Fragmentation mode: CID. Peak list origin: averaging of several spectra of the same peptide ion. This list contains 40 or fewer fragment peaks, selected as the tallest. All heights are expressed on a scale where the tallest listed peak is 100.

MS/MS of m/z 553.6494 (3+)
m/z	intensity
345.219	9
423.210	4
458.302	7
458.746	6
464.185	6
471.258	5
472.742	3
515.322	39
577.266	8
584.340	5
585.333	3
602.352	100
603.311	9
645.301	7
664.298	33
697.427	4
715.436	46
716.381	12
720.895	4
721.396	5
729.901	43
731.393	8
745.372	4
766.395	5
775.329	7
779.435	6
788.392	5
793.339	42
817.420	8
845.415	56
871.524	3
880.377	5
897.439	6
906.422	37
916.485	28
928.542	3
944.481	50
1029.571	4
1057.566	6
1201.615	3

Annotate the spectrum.
345.219 y3 +AVR | 458.302 y4 +I | 515.322 y5 +G | 602.352 y6 +S | 715.436 y7 +L | 871.524 y9 +GV | 928.542 y10 +G | 729.901 y14++ | 779.435 y15++ +V | 471.258 b4 | 788.392 b7 +PYG | 845.415 b8 +G | 423.210 b8++ | 944.481 b9 +V | 472.742 b9++ | 1057.566 b10 +L | 1201.615 b12 +SG | 584.340 y6-H2O | 585.333 y6-NH3 | 697.427 y7-H2O | 720.895 y14-H2O++ | 817.420 a8 | 916.485 a9 | 1029.571 a10 | 721.396 y14-H2O++ M+1

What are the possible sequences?
TVNRPYGGVLSGIAVR
Confidence: 0.99

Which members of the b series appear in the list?
b4, b7, b8, b9, b10 and b12.

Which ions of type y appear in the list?
y3, y4, y5, y6, y7, y9, y10, y14 and y15.

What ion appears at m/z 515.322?
Peak m/z 515.322 -> y5: the last 5 residues (GIAVR), charge 1+.